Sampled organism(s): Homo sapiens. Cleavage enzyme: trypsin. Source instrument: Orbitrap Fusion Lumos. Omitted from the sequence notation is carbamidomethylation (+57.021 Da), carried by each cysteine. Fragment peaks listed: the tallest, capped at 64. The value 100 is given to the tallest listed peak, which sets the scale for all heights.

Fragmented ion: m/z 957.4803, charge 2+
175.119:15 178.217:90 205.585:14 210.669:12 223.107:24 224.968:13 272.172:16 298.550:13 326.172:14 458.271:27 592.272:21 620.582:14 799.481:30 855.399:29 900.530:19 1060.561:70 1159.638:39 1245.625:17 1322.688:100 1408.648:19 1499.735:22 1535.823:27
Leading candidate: SYQNVYVCTGPLFLPR, firm, 99%
Formula: C88H132N22O24S | Monoisotopic mass: 1912.9506 Da | Error: -2.4 ppm | Explained intensity: 52% | Protein match: Endonuclease G, mitochondrial (ENDOG, Q14249) | Protein positions: 189-204 | Observed mass: 1912.946 Da | Order not fixed by the main ion series: S1-V5, G10-L14
What each peak is: 175.119 = y1, 223.107 = a2, 272.172 = y2, 592.272 = b5, 799.481 = y7, 900.530 = y8, 1060.561 = y9, 1159.638 = y10, 1322.688 = y11